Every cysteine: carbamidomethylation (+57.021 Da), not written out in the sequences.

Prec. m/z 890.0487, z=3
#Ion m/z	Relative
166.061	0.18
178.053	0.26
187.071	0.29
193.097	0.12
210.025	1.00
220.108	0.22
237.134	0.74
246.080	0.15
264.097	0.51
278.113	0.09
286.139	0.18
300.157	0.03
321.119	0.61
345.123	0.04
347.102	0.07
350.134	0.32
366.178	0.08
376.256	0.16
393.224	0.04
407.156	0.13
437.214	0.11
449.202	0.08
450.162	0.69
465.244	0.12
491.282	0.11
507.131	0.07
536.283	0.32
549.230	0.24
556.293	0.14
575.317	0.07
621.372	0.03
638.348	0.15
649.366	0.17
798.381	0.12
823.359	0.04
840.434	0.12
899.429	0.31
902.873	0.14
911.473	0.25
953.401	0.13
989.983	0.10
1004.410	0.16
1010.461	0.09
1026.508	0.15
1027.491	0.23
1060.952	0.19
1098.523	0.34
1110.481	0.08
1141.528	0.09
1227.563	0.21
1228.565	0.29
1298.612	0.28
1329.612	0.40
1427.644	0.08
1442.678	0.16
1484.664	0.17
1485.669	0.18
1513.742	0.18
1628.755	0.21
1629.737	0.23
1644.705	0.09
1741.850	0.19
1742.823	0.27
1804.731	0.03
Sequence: [Carbamyl]-GYGEVLTTCCGEAEAQTCFDTKK
Posterior probability: 0.90
Competing matches: none
Molecular formula: C109H170N30O42S3
Calculated mass: 2667.1251 Da
Mass error: -0.3 ppm
Explained intensity: 45%
Backbone bonds with an ion: 18 of 22
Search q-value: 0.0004
Precursor neutral mass: 2667.124 Da
Peak labels: 376.26: y3, 491.28: y4, 638.35: y5, 798.38: y6, 899.43: y7, 1027.49: y8, 1098.52: y9, 1227.56: y10, 1298.61: y11, 1427.64: y12, 1484.66: y13, 1644.71: y14, 1804.73: y15, 902.87: y15++, 953.40: y16++, 264.10: b2, 321.12: b3, 450.16: b4, 549.23: b5, 1010.46: y8-NH3, 286.14: internal GEV, 347.10: internal CGE, 350.13: internal YGE, 449.20: internal YGEV, 507.13: internal CCGE, 1228.57: y10 iso1, 1485.67: y13 iso1

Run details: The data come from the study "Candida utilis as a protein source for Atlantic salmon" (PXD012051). The sample was prepared from Salmo salar. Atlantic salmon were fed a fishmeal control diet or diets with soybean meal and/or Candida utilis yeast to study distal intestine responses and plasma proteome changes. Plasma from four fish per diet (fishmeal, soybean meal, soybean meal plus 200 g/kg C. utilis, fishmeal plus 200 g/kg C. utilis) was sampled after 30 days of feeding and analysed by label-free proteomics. Recorded for this sample: material: blood plasma. Enzyme used for proteolysis: trypsin. What were the spectra measured on? Q Exactive.